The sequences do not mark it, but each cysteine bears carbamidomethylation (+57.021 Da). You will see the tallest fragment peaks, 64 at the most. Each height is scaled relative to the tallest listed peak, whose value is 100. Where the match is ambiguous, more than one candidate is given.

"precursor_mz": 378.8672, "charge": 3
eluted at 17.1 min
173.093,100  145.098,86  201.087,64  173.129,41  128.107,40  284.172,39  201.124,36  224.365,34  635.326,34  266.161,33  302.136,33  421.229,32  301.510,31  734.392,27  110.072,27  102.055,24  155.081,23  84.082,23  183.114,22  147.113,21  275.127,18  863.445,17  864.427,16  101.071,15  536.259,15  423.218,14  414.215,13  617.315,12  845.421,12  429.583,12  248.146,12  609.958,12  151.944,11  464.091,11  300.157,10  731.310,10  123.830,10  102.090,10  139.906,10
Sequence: VTAEVVDHHK
Confidence: 90%
Calculated mass: 1133.5829 Da | Precursor error: -2.8 ppm | Share of listed intensity explained: 47% | Precursor neutral mass: 1133.580 Da | Order not fixed by the main ion series: V1-T2
Annotation:
84.08 K-NH3 immonium
102.06 E immonium
110.07 H immonium
147.11 y1
173.13 a2
183.11 b2-H2O
201.12 b2
266.16 y2-H2O
284.17 y2
300.16 int(AEV)
302.14 int(TAE)
421.23 y3
423.22 y7-H2O^2
536.26 y4
617.32 y5-H2O
635.33 y5
734.39 y6
845.42 y7-H2O
863.45 y7

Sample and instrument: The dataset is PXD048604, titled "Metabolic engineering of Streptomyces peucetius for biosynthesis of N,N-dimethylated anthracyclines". The sample comes from Streptomyces peucetius subsp. caesius. The peptides result from digestion with trypsin. Acquired on Q Exactive HF with HCD.